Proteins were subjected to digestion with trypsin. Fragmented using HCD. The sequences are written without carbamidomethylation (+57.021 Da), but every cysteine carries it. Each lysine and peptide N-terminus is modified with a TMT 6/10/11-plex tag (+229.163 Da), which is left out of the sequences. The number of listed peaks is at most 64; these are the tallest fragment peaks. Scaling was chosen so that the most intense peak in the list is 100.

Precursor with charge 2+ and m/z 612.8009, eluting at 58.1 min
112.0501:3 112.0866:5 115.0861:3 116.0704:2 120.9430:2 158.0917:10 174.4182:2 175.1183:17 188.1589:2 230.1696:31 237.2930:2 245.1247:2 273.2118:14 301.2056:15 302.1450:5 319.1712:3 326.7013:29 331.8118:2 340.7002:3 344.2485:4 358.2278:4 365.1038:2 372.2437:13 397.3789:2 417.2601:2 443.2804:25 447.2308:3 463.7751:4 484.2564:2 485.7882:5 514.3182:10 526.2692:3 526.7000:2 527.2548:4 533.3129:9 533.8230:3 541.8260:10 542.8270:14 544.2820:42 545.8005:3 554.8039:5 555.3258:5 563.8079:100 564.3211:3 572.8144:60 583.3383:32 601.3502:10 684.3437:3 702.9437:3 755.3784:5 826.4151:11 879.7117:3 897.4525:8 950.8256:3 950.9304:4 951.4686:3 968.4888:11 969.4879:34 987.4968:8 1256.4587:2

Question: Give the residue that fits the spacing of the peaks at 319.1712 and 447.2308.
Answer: The two peaks differ by 128.0596; this matches glutamine (Q), residue mass 128.0586.

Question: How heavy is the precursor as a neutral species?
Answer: Mass (neutral) 1223.587 Da, computed as (m/z − 1.00728) × 2.

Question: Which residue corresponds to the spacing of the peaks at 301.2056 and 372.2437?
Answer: With a residue mass of 71.0371, alanine (A) matches the gap of 71.0381.

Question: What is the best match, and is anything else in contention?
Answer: AAAAS(ph)PQGSR
Reliability: almost certain

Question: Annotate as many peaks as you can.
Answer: R-NH3 immonium = 112.0866 | y1-NH3 = 158.0917 | y1 = 175.1183 | whole tag = 230.1696 | y2-NH3 = 245.1247 | a1 = 273.2118 | b1 = 301.2056 | y3-NH3 = 302.1450 | y3 = 319.1712 | a2 = 344.2485 | b2 = 372.2437 | b3 = 443.2804 | y4 = 447.2308 | b4 = 514.3182 | y5-H2O = 526.2692 | y5-NH3 = 527.2548 | y5 = 544.2820 | precursor-H3PO4++ = 563.8079 | b5-H3PO4 = 583.3383 | y7-H3PO4 = 684.3437 | y8-H3PO4 = 755.3784 | y9-H3PO4 = 826.4151

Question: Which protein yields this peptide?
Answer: DUF4042 domain-containing protein (CHLRE_03g166600v5, A0A2K3DWR4), residues 1217 to 1226.

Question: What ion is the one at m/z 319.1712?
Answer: m/z 319.1712 corresponds to y3, i.e. the last 3 residues (GSR), charge 1+.